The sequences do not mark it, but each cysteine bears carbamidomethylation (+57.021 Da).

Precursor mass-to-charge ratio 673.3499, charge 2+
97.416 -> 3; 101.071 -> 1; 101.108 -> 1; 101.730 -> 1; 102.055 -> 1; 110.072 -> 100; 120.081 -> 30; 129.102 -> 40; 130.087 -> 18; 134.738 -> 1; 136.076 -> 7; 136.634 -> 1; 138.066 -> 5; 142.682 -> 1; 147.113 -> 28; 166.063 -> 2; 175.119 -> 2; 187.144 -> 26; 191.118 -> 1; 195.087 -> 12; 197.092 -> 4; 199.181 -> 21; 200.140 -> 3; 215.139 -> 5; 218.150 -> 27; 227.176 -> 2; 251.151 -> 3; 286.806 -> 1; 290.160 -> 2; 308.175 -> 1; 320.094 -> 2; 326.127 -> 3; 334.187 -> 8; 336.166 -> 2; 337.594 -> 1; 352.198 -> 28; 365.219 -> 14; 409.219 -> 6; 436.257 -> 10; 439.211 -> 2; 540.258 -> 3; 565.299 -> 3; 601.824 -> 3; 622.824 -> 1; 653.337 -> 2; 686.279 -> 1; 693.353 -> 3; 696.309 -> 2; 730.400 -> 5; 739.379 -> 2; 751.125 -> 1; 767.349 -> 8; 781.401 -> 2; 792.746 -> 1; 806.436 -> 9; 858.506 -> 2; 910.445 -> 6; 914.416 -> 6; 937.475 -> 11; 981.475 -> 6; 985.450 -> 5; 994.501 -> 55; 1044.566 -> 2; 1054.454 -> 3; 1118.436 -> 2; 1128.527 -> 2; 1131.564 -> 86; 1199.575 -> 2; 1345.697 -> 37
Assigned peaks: 147.11 = y1 | 218.15 = y2 | 365.22 = y3 | 436.26 = y4 | 565.30 = y5 | 693.35 = y6 | 806.44 = y7 | 937.48 = y8 | 994.50 = y9 | 1131.56 = y10 | 622.82 = y11(2+) | 215.14 = b2 | 352.20 = b3 | 409.22 = b4 | 540.26 = b5 | 653.34 = b6 | 781.40 = b7 | 910.45 = b8 | 981.48 = b9 | 1199.58 = b11 | 129.10 = y1-H2O | 130.09 = y1-NH3 | 200.14 = y2-H2O | 334.19 = b3-H2O | 187.14 = a2 | 1345.70 = p | 195.09 = internal HG | 251.15 = internal LH | 326.13 = internal HGM | 439.21 = internal LHGM | 101.07 = imm Q | 101.11 = imm K | 102.06 = imm E | 110.07 = imm H | 120.08 = imm F
Leading candidate: TLHGMLQEAFAK, high
Chemical formula: C60H96N16O17S | Calculated mass: 1344.6860 Da | Intensity explained: 85% | Cleavages seen: 11 of 11 | From protein: Putative digeranylgeranylglycerophospholipid reductase (NVIE_012510, A0A060HFV5) | Position in protein: 471-482 | Protein's organism: Nitrososphaera viennensis | Precursor neutral mass: 1344.685 Da

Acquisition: Sample organism: Nitrososphaera viennensis EN76. Recorded for this sample: strain: EN76; material: cells; treatment: copper limitation (TETA chelator); time: 13 days; extract: TRIzol protein extract. Protein digestion was performed with trypsin. The spectra were recorded on Q Exactive Plus. Peaks come from MaxQuant's processed lists, in which most multiply charged fragments are given as 1+.